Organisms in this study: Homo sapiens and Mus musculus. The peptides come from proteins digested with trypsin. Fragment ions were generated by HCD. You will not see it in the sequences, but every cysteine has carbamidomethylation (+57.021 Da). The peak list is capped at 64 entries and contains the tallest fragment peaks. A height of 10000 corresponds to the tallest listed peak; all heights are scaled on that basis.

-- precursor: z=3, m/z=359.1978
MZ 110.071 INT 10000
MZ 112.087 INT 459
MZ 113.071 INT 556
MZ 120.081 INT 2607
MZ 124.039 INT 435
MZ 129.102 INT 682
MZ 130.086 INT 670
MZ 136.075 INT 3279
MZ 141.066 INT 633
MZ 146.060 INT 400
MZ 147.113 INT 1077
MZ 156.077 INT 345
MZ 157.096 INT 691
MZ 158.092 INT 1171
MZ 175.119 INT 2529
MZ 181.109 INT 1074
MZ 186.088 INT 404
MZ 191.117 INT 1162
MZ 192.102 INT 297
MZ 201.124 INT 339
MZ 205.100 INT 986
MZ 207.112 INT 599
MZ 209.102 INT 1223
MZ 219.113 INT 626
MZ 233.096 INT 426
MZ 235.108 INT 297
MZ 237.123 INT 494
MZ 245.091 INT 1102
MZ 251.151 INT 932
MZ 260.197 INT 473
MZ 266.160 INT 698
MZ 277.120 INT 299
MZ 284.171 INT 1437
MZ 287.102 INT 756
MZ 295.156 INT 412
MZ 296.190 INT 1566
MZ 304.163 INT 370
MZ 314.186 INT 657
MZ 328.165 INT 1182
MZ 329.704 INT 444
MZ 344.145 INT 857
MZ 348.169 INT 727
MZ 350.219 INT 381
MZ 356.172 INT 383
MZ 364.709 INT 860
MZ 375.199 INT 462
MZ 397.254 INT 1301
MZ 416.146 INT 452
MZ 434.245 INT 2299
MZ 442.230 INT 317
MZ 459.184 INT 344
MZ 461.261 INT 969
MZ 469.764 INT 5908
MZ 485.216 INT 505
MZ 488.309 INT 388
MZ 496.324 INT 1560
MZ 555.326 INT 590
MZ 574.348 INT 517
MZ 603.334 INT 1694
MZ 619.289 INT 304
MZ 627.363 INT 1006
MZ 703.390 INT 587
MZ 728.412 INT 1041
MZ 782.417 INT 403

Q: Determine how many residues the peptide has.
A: Residue count: 8.

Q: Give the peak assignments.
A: H immonium 110.071, y7++ 469.764, F immonium 120.081, y1+ 175.119, y6++ 434.245, y4++ 296.190, b2+ 209.102, y1-NH3+ 158.092, internal AF-CO 191.117, a2+ 181.109, y3-NH3+ 461.261, internal AF 219.113, y5-NH3+ 703.390, y4-NH3+ 574.348, b4+ 485.216, R-NH3 immonium 112.087, b3+ 356.172, b7-H2O++ 442.230, internal FE 277.120

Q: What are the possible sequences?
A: HAFEIFRR
Confidence: 0.99

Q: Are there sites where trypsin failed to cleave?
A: missed=1; after R7.

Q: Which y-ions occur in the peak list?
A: y1, y4, y6 and y7.

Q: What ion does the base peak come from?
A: m/z 110.071 is labelled H immonium, which refers to the immonium ion of histidine.

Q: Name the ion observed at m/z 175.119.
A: m/z 175.119 is labelled y1+, which refers to the last residue (R), charge 1+.